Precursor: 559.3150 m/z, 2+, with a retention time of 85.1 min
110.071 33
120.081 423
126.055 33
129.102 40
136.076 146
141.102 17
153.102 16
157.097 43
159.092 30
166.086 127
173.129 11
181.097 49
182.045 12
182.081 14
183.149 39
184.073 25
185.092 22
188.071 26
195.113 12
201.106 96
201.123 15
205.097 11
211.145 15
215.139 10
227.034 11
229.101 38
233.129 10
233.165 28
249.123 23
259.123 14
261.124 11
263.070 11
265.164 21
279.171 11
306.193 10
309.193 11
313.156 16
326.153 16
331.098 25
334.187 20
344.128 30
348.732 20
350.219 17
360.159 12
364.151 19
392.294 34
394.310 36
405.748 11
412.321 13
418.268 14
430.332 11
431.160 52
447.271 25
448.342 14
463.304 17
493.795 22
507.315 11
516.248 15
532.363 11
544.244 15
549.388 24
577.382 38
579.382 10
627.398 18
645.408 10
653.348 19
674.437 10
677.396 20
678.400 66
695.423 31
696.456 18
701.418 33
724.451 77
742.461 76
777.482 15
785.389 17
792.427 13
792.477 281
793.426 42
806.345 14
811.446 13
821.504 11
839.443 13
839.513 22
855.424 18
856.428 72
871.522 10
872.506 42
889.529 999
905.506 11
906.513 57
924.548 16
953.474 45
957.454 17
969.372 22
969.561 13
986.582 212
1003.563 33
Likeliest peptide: MPPPRLLFF [0.98]
Chemical formula: C56H84N12O10S
Precursor error: +0.0 ppm
Explained intensity: 58%
Species: Homo sapiens
Observed mass: 1116.615 Da
Order not fixed by the main ion series: R5-L7
Ion assignments: y1 (166.086), y2 (313.156), y5 (695.423), y6 (792.477), y7 (889.529), y8 (986.582), y8++ (493.795), b2 (229.101), b3 (326.153), y5-NH3 (678.400), y7-NH3 (872.506), y8-NH3 (969.561), a2 (201.106), int(PP) (195.113), int(PPRLL) (577.382), int(PRLLF) (627.398), int(PPPRLL) (674.437), int(PPRLLF) (724.451), immonium F (120.081)

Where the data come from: Sampled organism(s): Homo sapiens. Conditions of this sample: material: lung tumor tissue; clinical group: non-small cell lung carcinoma; extract: MHC class I immunoprecipitation (W6/32), eluted peptides. Was there a digestion step? No, the peptides were measured without protease treatment. The data come from orbitrap.